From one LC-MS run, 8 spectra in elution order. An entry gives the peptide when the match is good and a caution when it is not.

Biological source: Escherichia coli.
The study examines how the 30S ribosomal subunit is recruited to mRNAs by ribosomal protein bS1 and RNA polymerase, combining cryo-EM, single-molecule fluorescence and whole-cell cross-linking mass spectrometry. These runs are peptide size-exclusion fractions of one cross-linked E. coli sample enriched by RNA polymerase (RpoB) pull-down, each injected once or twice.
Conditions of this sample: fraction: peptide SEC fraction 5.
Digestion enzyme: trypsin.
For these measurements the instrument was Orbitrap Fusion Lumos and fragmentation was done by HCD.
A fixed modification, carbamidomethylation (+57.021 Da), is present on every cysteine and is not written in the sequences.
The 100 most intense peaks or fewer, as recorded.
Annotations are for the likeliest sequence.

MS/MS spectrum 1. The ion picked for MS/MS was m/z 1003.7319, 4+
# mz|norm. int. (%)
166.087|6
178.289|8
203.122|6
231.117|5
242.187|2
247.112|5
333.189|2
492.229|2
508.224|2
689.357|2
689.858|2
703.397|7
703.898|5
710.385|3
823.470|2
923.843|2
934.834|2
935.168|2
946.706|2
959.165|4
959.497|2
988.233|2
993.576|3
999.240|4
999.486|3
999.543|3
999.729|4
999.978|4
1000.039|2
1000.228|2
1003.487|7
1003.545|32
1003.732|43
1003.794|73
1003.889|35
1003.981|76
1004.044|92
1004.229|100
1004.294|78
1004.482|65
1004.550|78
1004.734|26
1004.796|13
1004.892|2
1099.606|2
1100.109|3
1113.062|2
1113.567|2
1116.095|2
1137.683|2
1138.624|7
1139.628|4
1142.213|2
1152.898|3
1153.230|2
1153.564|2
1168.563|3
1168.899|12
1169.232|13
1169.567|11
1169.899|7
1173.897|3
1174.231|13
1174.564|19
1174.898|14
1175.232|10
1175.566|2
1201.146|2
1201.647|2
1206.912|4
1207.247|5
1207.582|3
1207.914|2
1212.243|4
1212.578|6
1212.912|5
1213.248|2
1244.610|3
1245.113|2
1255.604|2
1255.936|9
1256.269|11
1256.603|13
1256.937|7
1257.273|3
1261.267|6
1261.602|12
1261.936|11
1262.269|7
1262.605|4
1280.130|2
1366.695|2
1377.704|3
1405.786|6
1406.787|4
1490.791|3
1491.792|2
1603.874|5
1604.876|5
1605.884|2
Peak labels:
ion	m/z
y(3) +GTR	333.189
y(6) +TYI	710.385
y(7) +L	823.470
y(9) +GL	993.576
y(12) +EEN[+0.9840]	1366.695
y(31)^3+	1174.231
y(32)^3+ +N	1212.243
y(33)^3+ +F	1261.267
b(2) +VM	231.117
b(4) +FN	492.229
a(2)	203.122
parent^4+	1003.732
parent^4+ isotope	1003.981
parent^4+ 2nd isotope	1004.229
parent^4+ 3rd isotope	1004.482
y(31)^3+ isotope	1174.564
y(31)^3+ 2nd isotope	1174.898
y(31)^3+ 3rd isotope	1175.232
y(32)^3+ isotope	1212.578
y(32)^3+ 2nd isotope	1212.912
y(32)^3+ 3rd isotope	1213.248
y(33)^3+ isotope	1261.602
y(33)^3+ 2nd isotope	1261.936
y(33)^3+ 3rd isotope	1262.269
Top candidate: VMFNPGDTITSHDGWQM[+15.9949]QVEEVKEEN[+0.9840]GLLTYIGTR
ID confidence: moderate
Could also be: VMFNPGDTITSHDGWQM[+15.9949]QVEEVKEENGLLTYIGTR as its M+1 isotope (very weak)

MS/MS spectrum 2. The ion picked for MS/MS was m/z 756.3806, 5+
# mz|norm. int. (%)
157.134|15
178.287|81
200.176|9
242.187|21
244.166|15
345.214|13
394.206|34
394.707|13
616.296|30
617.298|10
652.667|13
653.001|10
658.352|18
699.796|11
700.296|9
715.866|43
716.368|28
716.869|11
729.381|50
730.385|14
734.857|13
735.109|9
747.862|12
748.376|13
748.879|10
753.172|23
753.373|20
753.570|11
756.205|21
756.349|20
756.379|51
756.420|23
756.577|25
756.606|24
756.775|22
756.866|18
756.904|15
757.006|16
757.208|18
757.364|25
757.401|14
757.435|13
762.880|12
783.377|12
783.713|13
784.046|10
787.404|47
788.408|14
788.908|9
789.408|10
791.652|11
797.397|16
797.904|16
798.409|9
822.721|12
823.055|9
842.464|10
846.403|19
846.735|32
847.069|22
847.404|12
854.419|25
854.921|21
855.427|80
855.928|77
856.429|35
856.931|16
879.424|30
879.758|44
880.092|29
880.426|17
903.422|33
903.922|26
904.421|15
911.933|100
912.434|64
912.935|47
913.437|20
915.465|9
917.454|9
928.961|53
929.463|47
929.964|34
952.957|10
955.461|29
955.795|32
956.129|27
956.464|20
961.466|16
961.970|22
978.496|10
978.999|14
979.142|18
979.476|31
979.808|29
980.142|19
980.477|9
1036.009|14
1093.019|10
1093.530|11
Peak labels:
ion	m/z
y(3) +PTK	345.214
y(7)	787.404
y(7)^2+	394.206
y(12)^2+	658.352
y(13)^2+ +D	715.866
y(14)^2+ +Y	797.397
y(15)^2+ +N	854.419
y(16)^2+ +D	911.933
y(17)^2+ +V	961.466
b(13)^2+	748.376
b(15)^2+ +VD	855.427
b(16)^2+ +F	928.961
b(17)^2+ +V	978.496
b(17)^3+	652.667
b(18)^2+ +D	1036.009
b(20)^3+ +NY	783.377
y(16)-17^2+	903.422
y(17)-17^2+	952.957
a(2)	157.134
internal KI	242.187
y(7)^2+ isotope	394.707
b(17)^3+ isotope	653.001
y(13)^2+ isotope	716.368
y(13)^2+ 2nd isotope	716.869
b(13)^2+ isotope	748.879
b(20)^3+ isotope	783.713
b(20)^3+ 2nd isotope	784.046
y(7) isotope	788.408
y(7) 2nd isotope	789.408
y(14)^2+ isotope	797.904
y(14)^2+ 2nd isotope	798.409
y(15)^2+ isotope	854.921
b(15)^2+ isotope	855.928
b(15)^2+ 2nd isotope	856.429
b(15)^2+ 3rd isotope	856.931
y(16)-17^2+ isotope	903.922
y(16)-17^2+ 2nd isotope	904.421
y(16)^2+ isotope	912.434
y(16)^2+ 2nd isotope	912.935
y(16)^2+ 3rd isotope	913.437
b(16)^2+ isotope	929.463
b(16)^2+ 2nd isotope	929.964
y(17)^2+ isotope	961.970
b(17)^2+ isotope	978.999
Top candidate: IAHELMADLEKE[+14.0157]TVDFVDNYDGTEKIPDVMPTK
ID confidence: moderate
Could also be: IAHELMADLEK[+14.0157]ETVDFVDNYDGTEKIPDVMPTK (very weak); IAHELMADLE[+14.0157]KETVDFVDNYDGTEKIPDVMPTK (very weak)

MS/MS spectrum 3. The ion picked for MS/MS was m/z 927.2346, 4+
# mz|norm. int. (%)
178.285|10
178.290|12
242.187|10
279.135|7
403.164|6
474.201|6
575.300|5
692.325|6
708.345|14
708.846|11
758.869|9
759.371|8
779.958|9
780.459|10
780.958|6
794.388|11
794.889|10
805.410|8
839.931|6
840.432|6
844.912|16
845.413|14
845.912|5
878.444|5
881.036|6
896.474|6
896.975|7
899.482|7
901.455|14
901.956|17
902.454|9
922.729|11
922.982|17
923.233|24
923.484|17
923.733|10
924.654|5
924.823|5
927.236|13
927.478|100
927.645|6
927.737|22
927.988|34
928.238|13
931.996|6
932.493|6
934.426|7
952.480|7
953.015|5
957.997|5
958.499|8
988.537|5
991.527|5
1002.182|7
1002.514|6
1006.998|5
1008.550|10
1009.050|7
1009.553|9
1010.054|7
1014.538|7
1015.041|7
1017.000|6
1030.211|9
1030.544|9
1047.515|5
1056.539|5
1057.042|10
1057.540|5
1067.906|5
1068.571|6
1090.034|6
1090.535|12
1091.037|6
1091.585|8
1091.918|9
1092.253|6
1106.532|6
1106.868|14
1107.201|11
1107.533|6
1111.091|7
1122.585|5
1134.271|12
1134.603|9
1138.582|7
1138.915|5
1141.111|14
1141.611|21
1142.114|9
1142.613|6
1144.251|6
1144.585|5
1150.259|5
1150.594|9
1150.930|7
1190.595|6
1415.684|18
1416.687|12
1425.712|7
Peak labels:
ion	m/z
y(8)	934.426
y(9) +L	1047.515
y(12) +PE[+14.0157]Q	1415.684
y(12)^2+	708.345
y(13)^2+ +T	758.869
y(14)^2+ +A	794.388
y(15)^2+ +T	844.912
y(16)^2+ +L	901.455
y(17)^2+ +L	957.997
y(18)^2+ +L	1014.538
y(21)^2+ +PGV	1141.111
b(12)	1425.712
b(15)^2+ +PGV	839.931
b(16)^2+ +L	896.474
b(17)^2+ +L	953.015
a(2)	279.135
parent-18^4+	922.729
parent-17^4+	922.982
parent^4+	927.236
y(12)^2+ isotope	708.846
y(13)^2+ isotope	759.371
y(14)^2+ isotope	794.889
b(15)^2+ isotope	840.432
y(15)^2+ isotope	845.413
y(15)^2+ 2nd isotope	845.912
b(16)^2+ isotope	896.975
y(16)^2+ isotope	901.956
y(16)^2+ 2nd isotope	902.454
parent-17^4+ isotope	923.233
parent-17^4+ 2nd isotope	923.484
parent-17^4+ 3rd isotope	923.733
y(17)^2+ isotope	958.499
y(18)^2+ isotope	1015.041
y(21)^2+ isotope	1141.611
y(21)^2+ 2nd isotope	1142.114
y(21)^2+ 3rd isotope	1142.613
y(12) isotope	1416.687
Top candidate: E[+14.0157]YQAIEQLAEHVPGVLLLTATPE[+14.0157]QLGMESHFAR
ID confidence: very weak
Could also be: EYQAIE[+14.0157]QLAEHVPGVLLLTATPE[+14.0157]QLGMESHFAR (very weak); EYQAIEQLAE[+14.0157]HVPGVLLLTATPE[+14.0157]QLGMESHFAR (very weak)

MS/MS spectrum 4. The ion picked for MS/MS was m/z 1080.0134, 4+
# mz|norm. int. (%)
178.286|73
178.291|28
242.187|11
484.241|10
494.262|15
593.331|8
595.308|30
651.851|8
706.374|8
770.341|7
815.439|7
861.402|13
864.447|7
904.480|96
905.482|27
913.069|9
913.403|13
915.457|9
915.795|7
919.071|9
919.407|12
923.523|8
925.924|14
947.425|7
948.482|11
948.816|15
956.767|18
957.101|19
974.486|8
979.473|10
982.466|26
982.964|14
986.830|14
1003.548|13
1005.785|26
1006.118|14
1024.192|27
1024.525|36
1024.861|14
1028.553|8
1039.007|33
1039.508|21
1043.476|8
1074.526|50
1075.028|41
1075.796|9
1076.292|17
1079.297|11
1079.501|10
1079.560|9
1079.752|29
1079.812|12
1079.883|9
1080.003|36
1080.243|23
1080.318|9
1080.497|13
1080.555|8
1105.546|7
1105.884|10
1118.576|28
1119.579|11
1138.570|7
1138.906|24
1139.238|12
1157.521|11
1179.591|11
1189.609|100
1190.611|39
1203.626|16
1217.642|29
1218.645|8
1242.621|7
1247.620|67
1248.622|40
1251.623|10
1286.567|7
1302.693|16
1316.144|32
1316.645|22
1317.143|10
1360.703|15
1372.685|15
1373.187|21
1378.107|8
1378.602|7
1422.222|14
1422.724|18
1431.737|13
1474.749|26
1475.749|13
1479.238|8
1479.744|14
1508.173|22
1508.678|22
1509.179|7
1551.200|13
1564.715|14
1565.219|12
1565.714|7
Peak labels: none made
Top candidate: no reliable match

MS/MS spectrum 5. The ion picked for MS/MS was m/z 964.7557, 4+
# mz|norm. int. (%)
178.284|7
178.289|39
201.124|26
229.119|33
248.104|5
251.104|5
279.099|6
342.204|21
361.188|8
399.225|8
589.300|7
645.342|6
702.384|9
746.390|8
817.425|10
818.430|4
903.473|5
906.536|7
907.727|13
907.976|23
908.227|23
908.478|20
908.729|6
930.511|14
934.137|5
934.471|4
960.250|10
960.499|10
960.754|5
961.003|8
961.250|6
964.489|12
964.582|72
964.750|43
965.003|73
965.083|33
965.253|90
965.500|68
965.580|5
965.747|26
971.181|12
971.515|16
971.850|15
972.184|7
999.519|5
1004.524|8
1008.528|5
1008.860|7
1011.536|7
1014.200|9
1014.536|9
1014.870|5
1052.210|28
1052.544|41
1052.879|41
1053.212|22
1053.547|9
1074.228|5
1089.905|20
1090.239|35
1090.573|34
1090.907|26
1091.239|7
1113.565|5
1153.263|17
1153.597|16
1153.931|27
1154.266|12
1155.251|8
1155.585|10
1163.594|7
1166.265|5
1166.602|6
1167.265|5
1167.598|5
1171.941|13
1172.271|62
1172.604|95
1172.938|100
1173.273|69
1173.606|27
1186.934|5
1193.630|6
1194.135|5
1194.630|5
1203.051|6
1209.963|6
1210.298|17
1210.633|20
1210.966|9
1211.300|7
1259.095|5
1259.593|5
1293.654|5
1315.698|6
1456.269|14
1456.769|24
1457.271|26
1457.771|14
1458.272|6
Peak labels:
ion	m/z
y(7)	645.342
y(8) +T	746.390
y(10) +LA	930.511
y(23)^2+	1193.630
y(28)^2+	1456.269
y(28)^3+	971.181
y(30)^3+ +DQ	1052.210
y(31)^3+ +I	1089.905
y(32)^3+ +W[+3.9949]	1153.263
y(33)^3+ +G	1172.271
y(34)^3+ +I	1209.963
y(34)^4+	907.727
b(2) +DL	229.119
b(3) +I	342.204
b(4) +G	399.225
b(5) +W[+3.9949]	589.300
b(6) +I	702.384
b(23)^2+	1293.654
a(2)	201.124
parent-18^4+	960.250
parent-17^4+	960.499
parent^4+	964.750
internal GW[+3.9949]	248.104
internal IGW[+3.9949]	361.188
y(34)^4+ isotope	907.976
y(34)^4+ 2nd isotope	908.227
y(34)^4+ 3rd isotope	908.478
parent-17^4+ isotope	960.754
parent-17^4+ 2nd isotope	961.003
parent-17^4+ 3rd isotope	961.250
parent^4+ isotope	965.003
parent^4+ 2nd isotope	965.253
parent^4+ 3rd isotope	965.500
y(28)^3+ isotope	971.515
y(28)^3+ 2nd isotope	971.850
y(28)^3+ 3rd isotope	972.184
y(30)^3+ isotope	1052.544
y(30)^3+ 2nd isotope	1052.879
y(30)^3+ 3rd isotope	1053.212
y(31)^3+ isotope	1090.239
y(31)^3+ 2nd isotope	1090.573
y(31)^3+ 3rd isotope	1090.907
y(32)^3+ isotope	1153.597
y(32)^3+ 2nd isotope	1153.931
y(32)^3+ 3rd isotope	1154.266
y(33)^3+ isotope	1172.604
y(33)^3+ 2nd isotope	1172.938
y(33)^3+ 3rd isotope	1173.273
y(23)^2+ isotope	1194.135
y(23)^2+ 2nd isotope	1194.630
y(34)^3+ isotope	1210.298
y(34)^3+ 2nd isotope	1210.633
y(34)^3+ 3rd isotope	1210.966
y(28)^2+ isotope	1456.769
y(28)^2+ 2nd isotope	1457.271
y(28)^2+ 3rd isotope	1457.771
Top candidate: DLIGW[+3.9949]IDQPSVELSNALMHHPDINLILATGGPGMVK
ID confidence: weak

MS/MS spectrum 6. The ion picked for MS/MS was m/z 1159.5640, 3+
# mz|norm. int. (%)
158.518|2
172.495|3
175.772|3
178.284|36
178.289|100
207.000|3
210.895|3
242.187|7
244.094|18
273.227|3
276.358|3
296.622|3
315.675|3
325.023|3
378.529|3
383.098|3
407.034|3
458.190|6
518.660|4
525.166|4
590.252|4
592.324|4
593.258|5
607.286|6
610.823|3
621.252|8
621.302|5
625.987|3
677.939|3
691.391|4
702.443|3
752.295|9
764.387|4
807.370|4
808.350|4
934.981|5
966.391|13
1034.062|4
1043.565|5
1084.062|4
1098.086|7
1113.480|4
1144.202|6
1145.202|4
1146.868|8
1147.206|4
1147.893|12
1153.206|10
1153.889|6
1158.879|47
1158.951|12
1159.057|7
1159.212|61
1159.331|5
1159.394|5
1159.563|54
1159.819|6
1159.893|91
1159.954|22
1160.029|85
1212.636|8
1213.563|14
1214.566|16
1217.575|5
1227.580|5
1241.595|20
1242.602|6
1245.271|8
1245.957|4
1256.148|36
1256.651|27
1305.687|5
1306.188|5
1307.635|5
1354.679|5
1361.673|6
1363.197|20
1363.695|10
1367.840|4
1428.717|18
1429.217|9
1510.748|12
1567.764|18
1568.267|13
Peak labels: none made
Top candidate: no reliable match

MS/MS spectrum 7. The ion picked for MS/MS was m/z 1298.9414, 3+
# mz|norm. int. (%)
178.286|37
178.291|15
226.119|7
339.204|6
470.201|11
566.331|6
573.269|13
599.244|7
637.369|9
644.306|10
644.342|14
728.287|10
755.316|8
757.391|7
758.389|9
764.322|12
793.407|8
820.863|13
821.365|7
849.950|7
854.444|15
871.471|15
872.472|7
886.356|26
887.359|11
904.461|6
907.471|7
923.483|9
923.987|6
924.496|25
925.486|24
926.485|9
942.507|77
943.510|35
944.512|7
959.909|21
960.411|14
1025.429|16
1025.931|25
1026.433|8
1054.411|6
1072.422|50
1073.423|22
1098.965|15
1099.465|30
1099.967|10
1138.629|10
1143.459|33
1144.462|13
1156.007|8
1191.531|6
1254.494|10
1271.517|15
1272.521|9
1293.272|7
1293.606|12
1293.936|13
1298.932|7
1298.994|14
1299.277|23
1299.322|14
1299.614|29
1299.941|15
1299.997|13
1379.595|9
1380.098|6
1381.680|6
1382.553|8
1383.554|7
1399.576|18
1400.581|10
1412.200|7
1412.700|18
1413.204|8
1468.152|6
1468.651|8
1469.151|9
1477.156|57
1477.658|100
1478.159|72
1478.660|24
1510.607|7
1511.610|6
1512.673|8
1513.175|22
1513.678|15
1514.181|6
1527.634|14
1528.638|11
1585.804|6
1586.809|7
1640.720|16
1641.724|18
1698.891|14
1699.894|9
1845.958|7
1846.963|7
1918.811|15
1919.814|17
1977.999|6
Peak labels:
ion	m/z
y(4)	470.201
y(5) +E	599.244
y(6) +E	728.287
y(8) +GT	886.356
y(10) +GE	1072.422
y(11) +A	1143.459
y(12) +Q	1271.517
y(13) +Q	1399.576
y(14) +Q	1527.634
y(14)^2+	764.322
y(15) +L	1640.720
y(15)^2+	820.863
y(17) +N[+0.9840]Y	1918.811
y(17)^2+	959.909
y(18)^2+ +M	1025.429
y(19)^2+ +F	1098.965
y(26)^2+	1477.156
y(27)^2+ +A	1512.673
b(6)	644.342
b(7) +N	758.389
b(8) +L	871.471
b(9) +A	942.507
b(11) +PV	1138.629
b(15)	1585.804
b(16) +L	1698.891
b(17) +F	1845.958
y(10)-18	1054.411
y(12)-17	1254.494
y(13)-17	1382.553
y(14)-17	1510.607
y(14)-18^2+	755.316
y(26)-18^2+	1468.152
b(8)-17	854.444
b(9)-18	924.496
b(9)-17	925.486
parent-17^3+	1293.272
parent^3+	1298.932
internal PQ	226.119
internal PQL	339.204
internal PQLNL	566.331
internal PVNFD	573.269
internal PQLNLA	637.369
internal PVNFDA	644.306
y(15)^2+ isotope	821.365
b(8) isotope	872.472
y(8) isotope	887.359
b(9)-17 isotope	926.485
b(9) isotope	943.510
b(9) 2nd isotope	944.512
y(17)^2+ isotope	960.411
y(18)^2+ isotope	1025.931
y(18)^2+ 2nd isotope	1026.433
y(10) isotope	1073.423
y(19)^2+ isotope	1099.465
y(19)^2+ 2nd isotope	1099.967
y(11) isotope	1144.462
y(12) isotope	1272.521
parent-17^3+ isotope	1293.606
parent-17^3+ 2nd isotope	1293.936
parent^3+ isotope	1299.277
parent^3+ 2nd isotope	1299.614
parent^3+ 3rd isotope	1299.941
y(13)-17 isotope	1383.554
y(13) isotope	1400.581
y(26)-18^2+ isotope	1468.651
y(26)-18^2+ 2nd isotope	1469.151
y(26)^2+ isotope	1477.658
y(26)^2+ 2nd isotope	1478.159
y(26)^2+ 3rd isotope	1478.660
y(14)-17 isotope	1511.610
y(27)^2+ isotope	1513.175
y(27)^2+ 2nd isotope	1513.678
y(27)^2+ 3rd isotope	1514.181
y(14) isotope	1528.638
b(15) isotope	1586.809
y(15) isotope	1641.724
b(16) isotope	1699.894
b(17) isotope	1846.963
y(17) isotope	1919.814
Top candidate: GTFPQLNLAPVNFDALFMN[+0.9840]YLQQQAGEGTEEHQDA
ID confidence: very strong

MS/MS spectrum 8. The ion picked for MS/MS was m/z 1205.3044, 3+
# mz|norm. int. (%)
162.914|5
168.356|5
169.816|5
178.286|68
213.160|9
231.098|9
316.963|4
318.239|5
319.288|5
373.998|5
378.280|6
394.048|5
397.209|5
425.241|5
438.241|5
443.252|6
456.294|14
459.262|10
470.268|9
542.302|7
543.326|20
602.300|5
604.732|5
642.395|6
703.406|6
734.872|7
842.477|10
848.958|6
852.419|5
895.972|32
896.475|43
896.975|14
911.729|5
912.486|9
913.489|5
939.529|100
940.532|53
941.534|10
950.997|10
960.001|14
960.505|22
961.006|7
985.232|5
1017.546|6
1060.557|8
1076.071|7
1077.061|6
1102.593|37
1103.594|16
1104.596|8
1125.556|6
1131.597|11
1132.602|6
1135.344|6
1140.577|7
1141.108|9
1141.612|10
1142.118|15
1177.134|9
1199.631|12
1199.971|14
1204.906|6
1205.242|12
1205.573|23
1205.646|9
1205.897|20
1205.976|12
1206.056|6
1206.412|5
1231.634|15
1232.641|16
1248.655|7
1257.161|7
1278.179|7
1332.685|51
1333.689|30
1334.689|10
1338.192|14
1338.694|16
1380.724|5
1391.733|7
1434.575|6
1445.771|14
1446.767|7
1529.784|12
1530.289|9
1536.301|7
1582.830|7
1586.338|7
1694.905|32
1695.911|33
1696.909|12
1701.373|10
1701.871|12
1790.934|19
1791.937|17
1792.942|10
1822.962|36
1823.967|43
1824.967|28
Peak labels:
ion	m/z
y(4)	456.294
y(5) +S	543.326
y(6) +V	642.395
y(8) +AE	842.477
y(9) +P	939.529
y(9)^2+	470.268
y(10) +Y	1102.593
y(11) +E	1231.634
y(12) +T	1332.685
y(13) +I	1445.771
y(16) +PTF	1790.934
y(16)^2+	895.972
y(17)^2+ +Q	960.001
y(21)^2+	1177.134
b(2) +IV	213.160
b(4) +TE	443.252
b(6) +IF	703.406
b(9) +EEV	1060.557
b(10) +A	1131.597
b(13)^2+ +EAH	734.872
b(15) +LI	1694.905
b(16) +Q	1822.962
b(17)^2+ +P	960.505
b(20)^2+ +TFI	1141.108
y(17)-18^2+	950.997
y(22)-18^2+	1232.641
b(4)-18	425.241
a(10)	1103.594
internal TE	231.098
internal PAEV	397.209
internal PTFI	459.262
y(16)^2+ isotope	896.475
y(16)^2+ 2nd isotope	896.975
y(9) isotope	940.532
y(9) 2nd isotope	941.534
b(17)^2+ isotope	961.006
a(10) isotope	1104.596
b(10) isotope	1132.602
b(20)^2+ isotope	1141.612
b(20)^2+ 2nd isotope	1142.118
y(12) isotope	1333.689
y(12) 2nd isotope	1334.689
y(13) isotope	1446.767
b(15) isotope	1695.911
b(15) 2nd isotope	1696.909
y(16) isotope	1791.937
y(16) 2nd isotope	1792.942
b(16) isotope	1823.967
b(16) 2nd isotope	1824.967
Top candidate: IVTEIFEEVAEAHLIQPTFITEYPAEVSPLAR as its M+1 isotope
ID confidence: strong